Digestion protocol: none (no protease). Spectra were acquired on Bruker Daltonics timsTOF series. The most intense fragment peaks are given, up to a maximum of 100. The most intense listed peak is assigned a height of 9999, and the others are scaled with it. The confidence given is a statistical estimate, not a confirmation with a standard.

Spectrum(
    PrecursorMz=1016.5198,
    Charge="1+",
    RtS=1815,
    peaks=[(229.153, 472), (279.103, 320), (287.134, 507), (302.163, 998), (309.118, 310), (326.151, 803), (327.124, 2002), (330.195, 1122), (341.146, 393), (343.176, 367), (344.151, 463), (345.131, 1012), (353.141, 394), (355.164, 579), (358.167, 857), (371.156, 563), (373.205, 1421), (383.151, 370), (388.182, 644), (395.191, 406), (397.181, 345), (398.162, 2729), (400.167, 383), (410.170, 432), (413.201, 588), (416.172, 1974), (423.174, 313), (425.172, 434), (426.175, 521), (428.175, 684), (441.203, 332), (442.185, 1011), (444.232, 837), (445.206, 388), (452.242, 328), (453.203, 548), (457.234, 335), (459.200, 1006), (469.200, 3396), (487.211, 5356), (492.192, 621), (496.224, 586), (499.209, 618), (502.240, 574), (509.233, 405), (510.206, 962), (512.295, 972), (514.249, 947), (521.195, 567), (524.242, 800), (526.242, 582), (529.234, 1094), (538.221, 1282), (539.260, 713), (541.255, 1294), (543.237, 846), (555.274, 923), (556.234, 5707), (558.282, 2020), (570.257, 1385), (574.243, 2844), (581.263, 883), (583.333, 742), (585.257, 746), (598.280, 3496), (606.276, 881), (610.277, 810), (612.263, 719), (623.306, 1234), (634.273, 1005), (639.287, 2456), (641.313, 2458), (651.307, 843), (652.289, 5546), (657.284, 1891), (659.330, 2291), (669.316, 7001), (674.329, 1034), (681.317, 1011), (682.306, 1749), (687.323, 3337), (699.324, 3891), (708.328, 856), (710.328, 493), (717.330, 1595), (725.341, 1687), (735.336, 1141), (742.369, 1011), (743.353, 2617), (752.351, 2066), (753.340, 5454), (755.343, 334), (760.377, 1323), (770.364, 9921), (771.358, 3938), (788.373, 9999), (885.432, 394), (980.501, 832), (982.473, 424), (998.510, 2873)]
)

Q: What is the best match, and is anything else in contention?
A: ETNAASLTPL, 99%

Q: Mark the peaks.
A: [(229.153, "y2"), (287.134, "int TNA"), (330.195, "y3"), (344.151, "int NAAS"), (345.131, "b3"), (358.167, "int TNAA"), (373.205, "int ASLT"), (388.182, "a4"), (416.172, "b4"), (469.200, "b5-H2O"), (487.211, "b5"), (512.295, "y5-H2O"), (556.234, "b6-H2O"), (574.243, "b6"), (583.333, "y6-H2O"), (659.330, "a7"), (669.316, "b7-H2O"), (687.323, "b7"), (760.377, "a8"), (770.364, "b8-H2O"), (771.358, "b8-NH3"), (788.373, "b8"), (885.432, "b9"), (998.510, "precursor-H2O")]